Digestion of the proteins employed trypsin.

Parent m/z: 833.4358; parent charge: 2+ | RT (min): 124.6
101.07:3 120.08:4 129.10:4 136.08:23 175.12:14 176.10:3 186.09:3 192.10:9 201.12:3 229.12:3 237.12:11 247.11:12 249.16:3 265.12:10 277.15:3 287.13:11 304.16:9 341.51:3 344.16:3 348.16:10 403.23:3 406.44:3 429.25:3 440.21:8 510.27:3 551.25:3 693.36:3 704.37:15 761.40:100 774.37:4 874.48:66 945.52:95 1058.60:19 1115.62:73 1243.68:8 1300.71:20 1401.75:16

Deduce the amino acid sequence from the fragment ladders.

In neutral form, the 2+ precursor at m/z 833.4358 has a mass of 1664.857 Da.

From the C-terminus, the y series, with water plus one proton (19.018) as its origin:
y1 175.12: +156.10 = R
y2 304.16: +129.04 = E
y3 403.23: +99.07 = V
y(n) 704.37: +301.14 = a stretch that the mass alone does not identify
y(n) 761.40: +57.03 = G
y(n) 874.48: +113.08 = L/I
y(n) 945.52: +71.04 = A
y(n) 1058.60: +113.08 = L/I
y(n) 1115.62: +57.02 = G
y(n) 1243.68: +128.06 = Q
y(n) 1300.71: +57.03 = G
y(n) 1401.75: +101.04 = T
Last y -> MH+ (whole peptide): 264.11 = tentatively T + Y, order unknown

b-ion series, N-terminus onward, starting at 1.007 (a proton):
b2 265.12: +264.11 = tentatively T + Y, order unknown
b(n) 551.25: +286.13 = a stretch that the mass alone does not identify

Reading, N- to C-terminus: [264.11 Da]TGQGLALG[301.14 Da]VER (unresolved stretches are given as masses). Mass does not tell L from I, so L stands for either.

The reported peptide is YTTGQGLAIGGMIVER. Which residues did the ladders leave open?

YT accounts for the 264.11 gap (calc. 264.111).
GMI accounts for the 301.14 gap (calc. 301.146).
Its calculated mass is 1664.856 Da, and the precursor gives 1664.857.

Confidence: 99%
Assigned peaks: 761.40 is y7, 945.52 is y9, 1115.62 is y11, 874.48 is y8, 136.08 is imm Y, 1300.71 is y13, 1058.60 is y10, 1401.75 is y14, 704.37 is y6, 175.12 is y1, 247.11 is b2-H2O, 237.12 is a2, 287.13 is y2-NH3, 348.16 is b3-H2O, 265.12 is b2, 304.16 is y2, 1243.68 is y12, 774.37 is b8-H2O, 101.07 is imm Q, 344.16 is internal TGQG, 551.25 is b5, 229.12 is internal VE, 201.12 is internal VE-CO, 403.23 is y3, 186.09 is internal GQ